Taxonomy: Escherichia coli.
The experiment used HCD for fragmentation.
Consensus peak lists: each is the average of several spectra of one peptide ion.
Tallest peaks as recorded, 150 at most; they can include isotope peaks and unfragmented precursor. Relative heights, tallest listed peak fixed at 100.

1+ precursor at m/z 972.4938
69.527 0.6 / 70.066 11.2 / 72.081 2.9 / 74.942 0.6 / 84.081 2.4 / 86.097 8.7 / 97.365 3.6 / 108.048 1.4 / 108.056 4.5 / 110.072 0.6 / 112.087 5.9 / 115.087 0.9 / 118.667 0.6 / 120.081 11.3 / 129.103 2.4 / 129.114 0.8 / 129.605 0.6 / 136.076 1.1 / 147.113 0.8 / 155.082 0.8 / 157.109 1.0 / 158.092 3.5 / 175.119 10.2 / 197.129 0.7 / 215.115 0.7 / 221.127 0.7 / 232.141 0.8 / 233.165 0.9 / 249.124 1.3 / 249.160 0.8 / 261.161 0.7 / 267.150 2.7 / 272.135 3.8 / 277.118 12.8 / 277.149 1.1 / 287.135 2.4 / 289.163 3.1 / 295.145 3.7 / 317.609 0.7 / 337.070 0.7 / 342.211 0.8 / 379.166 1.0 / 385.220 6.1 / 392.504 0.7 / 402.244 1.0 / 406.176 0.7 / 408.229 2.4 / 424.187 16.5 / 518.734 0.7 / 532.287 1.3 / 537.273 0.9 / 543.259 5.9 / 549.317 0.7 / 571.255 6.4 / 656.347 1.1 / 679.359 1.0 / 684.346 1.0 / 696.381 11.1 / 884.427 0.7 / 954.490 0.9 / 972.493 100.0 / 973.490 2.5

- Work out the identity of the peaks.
  86.097 imm(L/I)
112.087 imm(R-NH3)
120.081 imm(F)
129.114 imm(R)
157.109 y1-H2O
175.119 y1
232.141 y2
233.165 int FI-CO
249.124 a2
261.161 int FI
267.150 int FF-CO
277.118 b2
289.163 y3
295.145 int FF
385.220 y4-NH3
402.244 y4
408.229 int FFI
424.187 b3
532.287 y5-NH3
537.273 int EFFI
543.259 a4
549.317 y5
571.255 b4
656.347 a5
679.359 y6-NH3
684.346 b5
696.381 y6
954.490 parent-H2O
972.493 parent
973.490 parent 13C

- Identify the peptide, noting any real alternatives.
  1) FEFFIGGR [99%]

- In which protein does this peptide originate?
  Lysine--tRNA ligase (lysS, P0A8N3), residues 414 to 421 (other genes whose proteins hold it: 1).